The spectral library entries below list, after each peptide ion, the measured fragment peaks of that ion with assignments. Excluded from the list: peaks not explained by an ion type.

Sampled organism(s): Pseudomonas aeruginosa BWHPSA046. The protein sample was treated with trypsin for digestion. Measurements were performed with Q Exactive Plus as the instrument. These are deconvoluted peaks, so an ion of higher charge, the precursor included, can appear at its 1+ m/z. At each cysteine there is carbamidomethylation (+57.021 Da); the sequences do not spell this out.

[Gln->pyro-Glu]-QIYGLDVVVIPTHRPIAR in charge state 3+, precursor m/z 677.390
175.119	6	y1
197.128	2	a2
246.156	3	y2
286.140	3	int. GLD
314.171	2	int. DVV
360.192	2	a3
388.186	17	b3
445.209	22	b4
449.203	9	int. YGLD
673.325	5	b6
930.525	6	y8-NH3
947.555	22	y8
1060.635	13	y9
1159.705	34	y10
1258.773	65	y11
1357.843	45	y12
1472.870	100	y13
1642.974	26	y15
Estimated probability: 0.99